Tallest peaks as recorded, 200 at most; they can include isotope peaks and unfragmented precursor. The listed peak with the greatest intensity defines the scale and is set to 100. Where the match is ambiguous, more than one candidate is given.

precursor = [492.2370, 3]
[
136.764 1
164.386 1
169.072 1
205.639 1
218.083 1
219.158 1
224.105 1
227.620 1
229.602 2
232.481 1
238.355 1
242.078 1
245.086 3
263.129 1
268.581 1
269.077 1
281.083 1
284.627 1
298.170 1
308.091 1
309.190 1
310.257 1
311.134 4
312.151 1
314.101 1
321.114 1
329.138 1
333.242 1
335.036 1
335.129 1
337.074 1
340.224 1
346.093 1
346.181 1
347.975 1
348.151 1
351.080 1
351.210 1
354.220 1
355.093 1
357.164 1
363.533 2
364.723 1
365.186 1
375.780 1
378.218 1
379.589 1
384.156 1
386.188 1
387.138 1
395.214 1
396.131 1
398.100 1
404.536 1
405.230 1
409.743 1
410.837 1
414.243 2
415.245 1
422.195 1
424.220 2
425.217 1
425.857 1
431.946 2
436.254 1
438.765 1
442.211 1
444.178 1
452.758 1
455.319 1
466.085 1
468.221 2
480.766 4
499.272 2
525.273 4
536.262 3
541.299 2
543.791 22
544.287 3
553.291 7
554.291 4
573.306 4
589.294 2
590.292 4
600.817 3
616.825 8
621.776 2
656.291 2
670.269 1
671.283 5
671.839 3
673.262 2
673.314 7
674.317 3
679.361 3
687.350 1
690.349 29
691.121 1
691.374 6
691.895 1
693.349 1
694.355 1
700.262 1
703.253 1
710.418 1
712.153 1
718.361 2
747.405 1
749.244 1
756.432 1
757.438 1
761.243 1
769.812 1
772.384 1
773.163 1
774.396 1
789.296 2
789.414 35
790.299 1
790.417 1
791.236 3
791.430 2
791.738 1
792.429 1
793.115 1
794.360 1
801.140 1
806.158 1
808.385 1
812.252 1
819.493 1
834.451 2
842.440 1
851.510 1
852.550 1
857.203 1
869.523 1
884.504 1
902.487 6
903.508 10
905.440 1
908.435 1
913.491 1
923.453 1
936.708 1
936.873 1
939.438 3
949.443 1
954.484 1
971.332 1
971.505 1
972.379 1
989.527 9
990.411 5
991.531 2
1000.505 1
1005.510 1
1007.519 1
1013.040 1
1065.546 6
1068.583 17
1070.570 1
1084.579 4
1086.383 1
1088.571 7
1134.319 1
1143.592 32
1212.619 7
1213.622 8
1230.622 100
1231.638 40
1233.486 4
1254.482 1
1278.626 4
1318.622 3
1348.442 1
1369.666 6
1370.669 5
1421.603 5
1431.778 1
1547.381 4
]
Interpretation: DESGPSIVHRKCF
Match probability: 99%
Mods: none
Molecular formula: C63H99N19O20S
Precursor neutral mass: 1473.689 Da
Annotated peaks: 314.101 [b3-H2O], 395.214 [y6²⁺], 536.262 [y4-NH3], 543.791 [y9²⁺], 553.291 [y4], 554.291 [y4+i], 671.839 [y12-NH3²⁺], 673.314 [y5-NH3], 674.317 [y5-NH3+i], 690.349 [y5], 772.384 [y6-NH3], 789.414 [y6], 790.417 [y6+i], 902.487 [y7], 971.505 [y8-H2O], 989.527 [y8], 1068.583 [y9-H2O], 1143.592 [y10], 1212.619 [y11-H2O], 1213.622 [y11-NH3], 1230.622 [y11]

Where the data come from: organism=Mus musculus. No enzymatic digestion preceded the measurement of these peptides. The mass spectrometer was timsTOF Pro.